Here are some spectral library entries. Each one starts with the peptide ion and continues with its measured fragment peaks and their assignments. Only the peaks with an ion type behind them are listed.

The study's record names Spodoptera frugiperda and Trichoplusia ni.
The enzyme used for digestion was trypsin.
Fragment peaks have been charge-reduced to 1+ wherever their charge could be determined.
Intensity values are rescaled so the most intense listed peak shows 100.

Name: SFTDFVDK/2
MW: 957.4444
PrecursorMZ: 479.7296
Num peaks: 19
120.081 60 imm F
129.102 9 y1-H2O
130.086 8 y1-NH3
147.113 12 y1
207.113 100 a2
235.108 11 b2
244.129 3 y2-H2O
245.112 2 y2-NH3
262.140 27 y2
346.140 2 int(FTD-H2O)
361.208 9 y3
362.171 4 int(DFV)
364.149 18 int(FTD)
463.218 2 int(TDFV)
508.277 12 y4
580.236 1 b5-H2O
623.304 6 y5
724.351 19 y6
853.408 2 y7-H2O
How sure: 0.99

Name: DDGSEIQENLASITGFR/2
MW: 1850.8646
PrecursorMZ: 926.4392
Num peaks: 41
120.081 40 imm F
127.050 5 int(GS-H2O)
145.061 8 int(GS)
158.093 5 y1-NH3
175.119 30 y1
197.128 5 int(IT-H2O)
199.071 12 int(SE-H2O)
201.122 5 int(SI)
215.138 7 int(IT)
217.082 18 int(SE)
225.123 5 int(EI-H2O)
230.114 4 int(QE-CO)
231.061 4 b2
242.149 10 int(IQ)
243.133 5 int(EI)
258.109 7 int(QE)
288.083 8 b3
312.155 10 int(SEI-H2O)
330.164 9 int(SEI)
357.104 10 b4-H2O
375.114 4 b4
379.208 19 y3
389.131 7 int(DGSE)
463.231 7 y4-NH3
480.258 36 y4
486.147 23 b5-H2O
504.157 16 b5
589.246 13 a6
593.340 15 y5
599.229 6 b6-H2O
617.240 9 b6
680.373 45 y6
751.408 57 y7
864.503 24 y8
961.509 4 y9-NH3
978.535 52 y9
1107.580 69 y10
1217.630 9 y11-H2O
1218.614 32 y11-NH3
1235.638 100 y11
1348.723 38 y12
How sure: 0.99

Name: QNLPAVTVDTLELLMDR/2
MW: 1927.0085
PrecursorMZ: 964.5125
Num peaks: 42
141.102 8 int(PA-CO)
143.118 4 int(AV-CO)
158.093 3 y1-NH3
169.097 21 int(PA)
171.113 4 int(AV)
175.119 32 y1
183.149 2 int(LP-CO)
200.139 2 int(NL-CO)
201.124 4 int(VT)
211.145 4 int(LP)
225.098 30 b2-H2O
226.082 21 b2-NH3
228.133 1 int(NL)
243.109 57 b2
243.134 2 int(LE)
268.166 12 int(PAV)
273.122 3 y2-NH3
282.182 2 int(LPA)
290.147 2 y2
328.197 2 a3
338.182 17 b3-H2O
339.165 11 b3-NH3
356.193 28 b3
369.215 2 int(PAVT)
421.186 5 y3
436.219 11 b4-NH3
506.271 1 b5-H2O
507.256 7 b5-NH3
524.281 1 b5
534.275 3 y4
583.306 1 int(PAVTVD)
647.361 8 y5
776.398 6 y6
889.484 2 y7
990.527 23 y8
1105.551 22 y9
1204.627 14 y10
1305.673 54 y11
1404.745 17 y12
1475.787 6 y13
1554.802 2 y14-H2O
1572.829 100 y14
How sure: 0.99